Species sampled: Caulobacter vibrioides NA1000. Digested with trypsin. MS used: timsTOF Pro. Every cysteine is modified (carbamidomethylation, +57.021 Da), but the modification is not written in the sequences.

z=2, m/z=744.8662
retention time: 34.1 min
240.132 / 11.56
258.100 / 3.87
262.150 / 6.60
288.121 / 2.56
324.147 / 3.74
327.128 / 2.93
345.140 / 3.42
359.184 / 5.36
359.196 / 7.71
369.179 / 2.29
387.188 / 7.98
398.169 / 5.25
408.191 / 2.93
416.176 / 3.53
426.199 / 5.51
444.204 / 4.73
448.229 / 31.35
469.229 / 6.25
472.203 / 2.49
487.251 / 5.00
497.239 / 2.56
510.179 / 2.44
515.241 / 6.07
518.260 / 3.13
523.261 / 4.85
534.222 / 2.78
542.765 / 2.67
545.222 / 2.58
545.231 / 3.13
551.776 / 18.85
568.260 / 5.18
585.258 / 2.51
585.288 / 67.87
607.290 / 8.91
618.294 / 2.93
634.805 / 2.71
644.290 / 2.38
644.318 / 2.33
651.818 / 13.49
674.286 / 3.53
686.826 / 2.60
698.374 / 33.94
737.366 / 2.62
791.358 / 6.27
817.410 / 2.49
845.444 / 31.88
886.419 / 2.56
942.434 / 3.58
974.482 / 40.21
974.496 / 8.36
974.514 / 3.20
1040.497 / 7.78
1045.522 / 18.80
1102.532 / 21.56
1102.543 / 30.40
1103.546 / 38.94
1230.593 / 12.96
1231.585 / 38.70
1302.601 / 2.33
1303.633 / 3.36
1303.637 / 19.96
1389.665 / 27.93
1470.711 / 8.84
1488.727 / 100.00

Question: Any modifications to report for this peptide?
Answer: No, none to report.

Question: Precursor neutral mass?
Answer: 1487.718 Da, calculated as (m/z − 1.00728) × 2.

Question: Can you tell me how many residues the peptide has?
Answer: Length: 13 residues.

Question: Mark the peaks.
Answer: precursor+ 1488.727; y4+ 585.288; y7+ 974.482; y9+ isotope 1103.546; y10+ 1231.585; y5+ 698.374; y6+ 845.444; y3+ 448.229; y9+ 1102.543; y12+ 1389.665; y9++ 551.776; y8+ 1045.522; y11++ 651.818; b3-H2O+ 240.132; y10-H2O++ 607.290; b4+ 387.188; a4+ 359.196; y2+ 262.150; b8+ 791.358; b6+ 515.241; b5-H2O+ 426.199; y4-NH3+ 568.260; a6+ 487.251; y8++ 523.261; b5+ 444.204; int HW 324.147; int SAEG 345.140; y9-H2O++ 542.765; y12-NH3++ 686.826; int SAE 288.121; b6-H2O+ 497.239; b9-H2O+ 886.419; b7+ 644.290; b4-H2O+ 369.179

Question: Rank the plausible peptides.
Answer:
* VSAEGAEFIHWSR	99%

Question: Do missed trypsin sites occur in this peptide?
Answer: It has none.

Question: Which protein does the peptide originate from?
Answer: TolB protein (CCNA_00115, A0A0H3C2S9), residues 608 to 620.

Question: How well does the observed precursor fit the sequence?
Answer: Calculated m/z 744.8651 implies an error of +1.4 ppm.

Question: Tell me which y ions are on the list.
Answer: y2, y3, y4, y5, y6, y7, y8, y9, y10, y11 and y12.